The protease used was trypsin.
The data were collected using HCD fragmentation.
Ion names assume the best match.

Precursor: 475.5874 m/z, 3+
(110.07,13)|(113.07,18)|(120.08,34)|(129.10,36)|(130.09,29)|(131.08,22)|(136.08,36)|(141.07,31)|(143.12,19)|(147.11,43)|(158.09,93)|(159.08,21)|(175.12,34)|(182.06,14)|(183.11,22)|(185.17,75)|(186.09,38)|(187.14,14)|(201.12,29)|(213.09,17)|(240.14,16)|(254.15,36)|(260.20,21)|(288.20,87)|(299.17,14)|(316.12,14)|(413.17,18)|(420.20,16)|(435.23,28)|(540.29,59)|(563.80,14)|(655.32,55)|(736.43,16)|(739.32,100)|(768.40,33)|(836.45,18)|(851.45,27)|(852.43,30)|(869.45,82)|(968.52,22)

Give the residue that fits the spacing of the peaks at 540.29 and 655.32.
The residue matching the gap of 115.03 is aspartate (D), residue mass 115.03.

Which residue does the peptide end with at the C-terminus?
R, that is, arginine.

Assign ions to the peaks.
{"110.07": "imm(H)", "131.08": "internal-SA-CO", "141.07": "internal-SA-H2O", "158.09": "a2", "159.08": "internal-SA", "175.12": "y1", "183.11": "internal-LS-H2O", "186.09": "b2", "201.12": "internal-LS", "288.20": "y2", "299.17": "b3", "435.23": "y7^2", "540.29": "y4", "563.80": "y10^2", "655.32": "y5", "768.40": "y6", "852.43": "y7-NH3", "869.45": "y7", "968.52": "y8"}

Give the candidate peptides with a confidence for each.
NALSAVTIDHDLR (prob. 99%)

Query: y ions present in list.
y1, y2, y4, y5, y6, y7, y8 and y10.

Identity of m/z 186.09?
m/z 186.09 corresponds to b2, i.e. the first 2 residues (NA), charge 1+.